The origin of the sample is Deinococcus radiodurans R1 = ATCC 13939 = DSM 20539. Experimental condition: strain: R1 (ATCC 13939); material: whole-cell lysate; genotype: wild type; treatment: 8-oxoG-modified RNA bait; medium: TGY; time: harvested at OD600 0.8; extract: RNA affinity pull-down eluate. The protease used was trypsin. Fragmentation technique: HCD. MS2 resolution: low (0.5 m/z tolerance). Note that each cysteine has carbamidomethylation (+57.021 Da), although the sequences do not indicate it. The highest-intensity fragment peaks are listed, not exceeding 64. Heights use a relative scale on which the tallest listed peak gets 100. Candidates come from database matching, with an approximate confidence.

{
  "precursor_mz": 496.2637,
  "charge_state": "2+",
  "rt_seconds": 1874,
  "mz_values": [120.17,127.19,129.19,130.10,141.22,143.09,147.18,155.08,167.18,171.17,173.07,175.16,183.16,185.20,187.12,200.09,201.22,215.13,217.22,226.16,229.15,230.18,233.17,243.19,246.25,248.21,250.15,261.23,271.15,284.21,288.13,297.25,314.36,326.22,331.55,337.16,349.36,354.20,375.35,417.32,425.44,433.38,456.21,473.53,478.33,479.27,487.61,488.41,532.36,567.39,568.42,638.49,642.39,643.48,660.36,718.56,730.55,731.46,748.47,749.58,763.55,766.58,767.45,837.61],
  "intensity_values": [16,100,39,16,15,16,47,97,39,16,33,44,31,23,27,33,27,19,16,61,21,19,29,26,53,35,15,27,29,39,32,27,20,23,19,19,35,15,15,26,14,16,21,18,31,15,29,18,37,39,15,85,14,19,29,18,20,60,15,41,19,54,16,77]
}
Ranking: {"GPAQAAFTTK": "99%"}
Formula: C44H70N12O14 | Bonds covered: 7 of 9 | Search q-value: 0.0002 | From protein: Ferredoxin/ferredoxin--NADP reductase, putative (DR_0496, Q9RX19) | Residues: 230-239 | Residues the ladder does not order: G1-P2, A6-F7
Peak identities:
- imm(F), 120.17
- a2, 127.19
- y1-H2O, 129.19
- y1, 147.18
- b2, 155.08
- b3, 226.16
- y2, 248.21
- y5 2+, 284.21
- a4, 326.22
- b4-NH3, 337.16
- y3, 349.36
- b4, 354.20
- b5, 425.44
- b6-H2O or y4-H2O, 478.33
- precursor-H2O 2+, 487.61
- y5, 567.39
- y5 iso1, 568.42
- y6, 638.49
- b7, 643.48
- y7-H2O, 748.47
- y7, 766.58
- y7 iso1, 767.45
- y8, 837.61